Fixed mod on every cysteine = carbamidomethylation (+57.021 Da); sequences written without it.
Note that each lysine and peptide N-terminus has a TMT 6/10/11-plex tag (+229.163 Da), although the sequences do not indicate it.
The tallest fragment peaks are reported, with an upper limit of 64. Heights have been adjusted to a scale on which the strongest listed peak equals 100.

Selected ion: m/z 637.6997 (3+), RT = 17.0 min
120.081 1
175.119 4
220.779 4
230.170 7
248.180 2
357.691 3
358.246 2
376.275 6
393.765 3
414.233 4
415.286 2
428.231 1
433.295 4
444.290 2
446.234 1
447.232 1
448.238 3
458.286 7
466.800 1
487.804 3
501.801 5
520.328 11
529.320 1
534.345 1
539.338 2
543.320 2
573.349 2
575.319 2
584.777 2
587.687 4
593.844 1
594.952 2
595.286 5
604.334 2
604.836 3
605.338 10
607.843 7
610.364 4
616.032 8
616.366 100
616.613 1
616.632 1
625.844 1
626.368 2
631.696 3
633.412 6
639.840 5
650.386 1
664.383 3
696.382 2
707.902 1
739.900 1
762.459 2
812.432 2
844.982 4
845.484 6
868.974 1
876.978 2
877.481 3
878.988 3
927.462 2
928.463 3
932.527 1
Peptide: KQAESM[+15.9949]ELSGK
Confidence: very strong, 99%
Alternative assignments: none close
Modified residues: oxidation on M6; Molecular formula: C73[13C]12H146N17[15N]3O26S; Error: +1.1 ppm; Explained intensity: 58%; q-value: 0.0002; Organism: Oceanidesulfovibrio marinus; Neutral mass: 1910.077 Da
Annotation: 616.366: prec-CH4SO+++; 520.328: y3; 230.170: cleaved tag; 458.286: b4++; 633.412: y4; 376.275: y1; 639.840: b7++; 501.801: b5++; 433.295: y2; 631.696: prec-H2O+++; 393.765: b3++; 762.459: y5; 415.286: y2-H2O; 575.319: b6++; 696.382: b8++; 358.246: b2++; 739.900: b9++; 932.527: y7-CH4SO

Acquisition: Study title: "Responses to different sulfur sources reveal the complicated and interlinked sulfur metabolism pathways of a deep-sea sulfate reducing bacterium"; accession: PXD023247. Origin (species): Oceanidesulfovibrio marinus. Sample details: run type: fraction series; strain: CS1; material: cells. Proteolysis: trypsin. Fragmentation: HCD; instrument: Q Exactive Plus.